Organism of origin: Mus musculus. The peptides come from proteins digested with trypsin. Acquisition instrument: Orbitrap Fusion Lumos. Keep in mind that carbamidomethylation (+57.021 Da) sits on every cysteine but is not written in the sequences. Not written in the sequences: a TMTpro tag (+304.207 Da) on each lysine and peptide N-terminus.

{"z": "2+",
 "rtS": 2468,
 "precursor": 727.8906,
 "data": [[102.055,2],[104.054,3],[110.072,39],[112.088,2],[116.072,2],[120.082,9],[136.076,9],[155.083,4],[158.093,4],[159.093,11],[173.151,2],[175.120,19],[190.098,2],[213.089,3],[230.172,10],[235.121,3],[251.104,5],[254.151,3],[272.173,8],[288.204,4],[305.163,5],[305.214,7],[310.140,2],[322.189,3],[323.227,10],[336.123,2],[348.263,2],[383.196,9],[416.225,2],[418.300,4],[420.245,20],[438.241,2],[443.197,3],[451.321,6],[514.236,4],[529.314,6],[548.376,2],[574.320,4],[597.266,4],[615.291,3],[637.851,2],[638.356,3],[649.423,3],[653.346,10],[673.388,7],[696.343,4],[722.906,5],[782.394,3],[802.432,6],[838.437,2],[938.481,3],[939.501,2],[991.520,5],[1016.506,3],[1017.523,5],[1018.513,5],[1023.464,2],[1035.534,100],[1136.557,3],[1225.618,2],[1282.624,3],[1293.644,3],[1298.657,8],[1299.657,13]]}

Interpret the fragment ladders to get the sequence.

The precursor m/z of 727.8906 at charge 2+ translates to a neutral mass of 1453.767 Da.

y ladder from the C-terminus, baseline water + proton = 19.018:
y1 175.120: +156.102 = R
y2 322.189: +147.069 = F
y? 653.346: +331.157 = an unassigned stretch
y? 782.394: +129.048 = E
y? 938.481: +156.087 = a mass that would fit R, or G + V
y? 1035.534: +97.053 = P
Gap between the last y ion and the whole peptide (MH+): 419.24 = D with the terminal +304.21

b series, reading in from the N-terminus, initial value a proton (1.007):
b1 420.245: +419.238 = D with the terminal +304.21
b3 574.320: +154.075 = a mass that would fit G + P
b4 673.388: +99.068 = V
b5 802.432: +129.044 = E

Across the two ladders, b 574.320 to the complement of y 938.481: 57.02 = G

Combined: DPGVE(331.157 Da)FR. These steps give only the mass of each gap.

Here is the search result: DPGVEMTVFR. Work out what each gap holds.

331.157: MTV, 331.157 by calculation
The peptide's calculated mass is 1453.756 Da.

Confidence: 0.99
What each peak is:
y9	1035.534
b1	420.245
y1	175.120
y5	653.346
int(PGVE)	383.196
immonium F	120.082
b4	673.388
tag ion	305.214
b5	802.432
y2-NH3	305.163
y9-NH3	1018.513
y9-H2O	1017.523
b3	574.320
int(PG)	155.083
y1-NH3	158.093
int(PGVEM)	514.236
y2	322.189
immonium M	104.054
int(PGV)	254.151
y6	782.394
b7-H2O	1016.506
y8	938.481
immonium E	102.055
immonium R-NH3	112.088